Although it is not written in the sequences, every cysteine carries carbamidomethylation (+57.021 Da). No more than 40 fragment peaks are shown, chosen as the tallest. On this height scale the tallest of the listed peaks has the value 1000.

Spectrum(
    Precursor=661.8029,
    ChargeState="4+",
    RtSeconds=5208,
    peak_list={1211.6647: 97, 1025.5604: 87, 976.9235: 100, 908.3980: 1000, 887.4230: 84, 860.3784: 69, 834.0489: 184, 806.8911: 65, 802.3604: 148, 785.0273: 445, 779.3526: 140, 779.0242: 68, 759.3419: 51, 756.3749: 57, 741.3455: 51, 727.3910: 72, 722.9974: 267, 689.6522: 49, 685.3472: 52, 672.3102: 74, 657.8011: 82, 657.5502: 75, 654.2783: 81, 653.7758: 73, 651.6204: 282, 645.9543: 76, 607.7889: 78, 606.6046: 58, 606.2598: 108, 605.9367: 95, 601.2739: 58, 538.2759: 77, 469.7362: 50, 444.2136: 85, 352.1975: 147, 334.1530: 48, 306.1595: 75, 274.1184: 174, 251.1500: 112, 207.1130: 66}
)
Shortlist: {"GSFWTLHPDSGNMFENGCYLRR": "high"}
Formula: C116H166N34O34S2
Theoretical neutral mass: 2643.1747 Da
Intensity explained: 68%
Source protein: Hepatocyte nuclear factor 3-beta (FOXA2, Q9Y261)
Taxon: Homo sapiens
Precursor neutral mass: 2643.182 Da
Residues whose order the peaks leave open: G1-S2, T5-L6, P8-D9, S10-M13, F14-E15, N16-R22
Assignments: 908.3980 -> y(15)^2; 785.0273 -> y(19)^3; 651.6204 -> y(16)^3; 722.9974 -> y(18)^3; 834.0489 -> y(20)^3; 274.1184 -> b(3)-18; 802.3604 -> y(13)^2; 352.1975 -> internal TLH; 251.1500 -> internal LH; 976.9235 -> y(16)^2; 605.9367 -> y(15)^3; 657.8011 -> parent-17^4+i; 607.7889 -> y(9)^2; 538.2759 -> internal WTLH; 306.1595 -> internal FW-28; 657.5502 -> parent-17^4; 469.7362 -> y(7)^2; 334.1530 -> internal FW

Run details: The sample was prepared from Homo sapiens. Experimental condition: strain: U2OS; extract: His10-SUMO-2 conjugate purification (denaturing). Digestion: trypsin. Fragmentation by HCD.